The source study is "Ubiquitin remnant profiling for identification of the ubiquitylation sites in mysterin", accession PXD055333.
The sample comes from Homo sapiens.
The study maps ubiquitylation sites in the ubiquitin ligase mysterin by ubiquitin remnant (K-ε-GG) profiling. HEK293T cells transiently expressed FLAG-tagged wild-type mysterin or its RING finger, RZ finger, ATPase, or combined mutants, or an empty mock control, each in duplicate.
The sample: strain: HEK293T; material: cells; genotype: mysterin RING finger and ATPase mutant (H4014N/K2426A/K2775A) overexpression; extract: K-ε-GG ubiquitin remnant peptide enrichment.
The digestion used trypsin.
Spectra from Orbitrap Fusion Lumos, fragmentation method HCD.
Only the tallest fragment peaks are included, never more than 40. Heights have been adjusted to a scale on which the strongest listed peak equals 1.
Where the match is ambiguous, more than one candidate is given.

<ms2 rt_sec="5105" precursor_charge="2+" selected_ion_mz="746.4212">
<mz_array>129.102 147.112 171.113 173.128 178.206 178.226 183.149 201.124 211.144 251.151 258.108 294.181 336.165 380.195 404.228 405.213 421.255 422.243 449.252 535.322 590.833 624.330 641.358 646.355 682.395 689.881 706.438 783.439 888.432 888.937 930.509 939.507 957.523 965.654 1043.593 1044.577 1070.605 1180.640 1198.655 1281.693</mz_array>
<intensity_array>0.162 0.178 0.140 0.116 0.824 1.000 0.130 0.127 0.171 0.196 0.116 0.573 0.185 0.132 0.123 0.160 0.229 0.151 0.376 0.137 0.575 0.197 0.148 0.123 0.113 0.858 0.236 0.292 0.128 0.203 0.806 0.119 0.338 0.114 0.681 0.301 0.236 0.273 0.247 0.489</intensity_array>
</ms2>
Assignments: 689.881 (y11^2+) | 930.509 (y7) | 1043.593 (y8) | 590.833 (y9^2+) | 294.181 (y2) | 1281.693 (y10) | 449.252 (b4) | 957.523 (b8) | 783.439 (y6) | 1180.640 (y9) | 1198.655 (b10) | 1070.605 (b9) | 421.255 (a4) | 251.151 (internal HL) | 336.165 (internal PTH) | 147.112 (y1) | 211.144 (b2) | 129.102 (y1-H2O) | 405.213 (y3-NH3) | 422.243 (y3) | 641.358 (y10^2+) | 535.322 (y4) | 183.149 (a2) | 404.228 (y3-H2O) | 939.507 (b8-H2O) | 682.395 (y5)
Hits:
* IPTHLFTFIQFK	confident
Precursor mass error: -0.5 ppm
Cleavages seen: 11 of 11
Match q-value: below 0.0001
Source protein: RNA-binding protein RO60 (RO60, P10155)
Position in protein: 121-132
Taxon: Homo sapiens
Order not shown by the fragments: none